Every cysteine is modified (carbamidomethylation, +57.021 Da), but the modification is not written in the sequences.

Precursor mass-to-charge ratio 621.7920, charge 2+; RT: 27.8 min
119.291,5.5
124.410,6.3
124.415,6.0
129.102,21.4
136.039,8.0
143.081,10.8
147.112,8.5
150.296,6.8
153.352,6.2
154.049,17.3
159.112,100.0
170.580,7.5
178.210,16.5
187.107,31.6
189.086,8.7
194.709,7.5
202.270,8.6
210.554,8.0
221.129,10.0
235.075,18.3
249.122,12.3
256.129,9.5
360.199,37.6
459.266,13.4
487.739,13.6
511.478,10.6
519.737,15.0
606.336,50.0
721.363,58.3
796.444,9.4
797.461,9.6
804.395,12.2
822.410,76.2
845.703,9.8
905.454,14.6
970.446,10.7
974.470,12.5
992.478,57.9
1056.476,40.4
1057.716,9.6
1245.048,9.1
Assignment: SVSM[Oxidation]TDFVANR (firm)
Modified residues: oxidation on M4; Monoisotopic mass: 1241.5710 Da; Explained intensity: 65%; Cleavages seen: 6 of 10; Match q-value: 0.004; Source protein: Large ribosomal subunit protein uL15 (rplO, A5FN02); Location: 95-105; Peptide ends: one end was not made by the enzyme; Stretches of unproven order: S1-V2, S3-M4, A9-R11
Ion assignments: 360.199 [y3 +ANR] | 459.266 [y4 +V] | 606.336 [y5 +F] | 721.363 [y6 +D] | 822.410 [y7 +T] | 1056.476 [y9 +SM[Oxidation]] | 187.107 [b2 +SV] | 804.395 [y7-18] | 992.478 [y9-64] | 519.737 [y9-18^2] | 256.129 [b3-18] | 159.112 [a2] | 235.075 [int. SM[Oxidation]]

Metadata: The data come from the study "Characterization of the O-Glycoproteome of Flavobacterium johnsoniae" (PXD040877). Sample origin: Flavobacterium johnsoniae UW101. Sample conditions: strain: UW101; extract: SDS-PAGE gel bands, trypsin digest. Protease: trypsin. Source instrument: Orbitrap Fusion Lumos.